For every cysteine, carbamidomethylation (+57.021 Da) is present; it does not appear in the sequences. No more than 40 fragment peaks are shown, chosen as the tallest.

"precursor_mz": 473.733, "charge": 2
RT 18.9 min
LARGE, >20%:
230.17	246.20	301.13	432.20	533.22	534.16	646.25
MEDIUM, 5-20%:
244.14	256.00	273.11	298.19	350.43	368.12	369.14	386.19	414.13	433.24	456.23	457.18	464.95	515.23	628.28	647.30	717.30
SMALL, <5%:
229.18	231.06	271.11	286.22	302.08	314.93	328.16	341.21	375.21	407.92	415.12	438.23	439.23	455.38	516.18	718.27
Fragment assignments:
mz,ion
246.20,y2
375.21,y3
432.20,y4
533.22,y5
646.25,y6
717.30,y7
230.17,b3
301.13,b4
414.13,b5
229.18,y2-17
628.28,y6-18
273.11,a4
386.19,a5
433.24,y4 iso1
534.16,y5 iso1
647.30,y6 iso1
718.27,y7 iso1
Rank 1: GGDALTGEAR
Conf.: 99%
Modifications: none | Molecular formula: C37H63N13O16 | Matched intensity: 75% | Protein: Thiamine-phosphate synthase (thiE, P39594) | Neutral mass: 945.451 Da

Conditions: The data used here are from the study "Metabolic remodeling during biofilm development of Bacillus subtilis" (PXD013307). The sample was sourced from Bacillus subtilis subsp. subtilis NCIB 3610 = ATCC 6051 = DSM 10. Sample conditions: strain: NCIB 3610; material: pellicle biofilm cells; time: 32 h. Digestion protease: trypsin. Precursors were fragmented using HCD. MS2 resolution: low (0.5 m/z tolerance).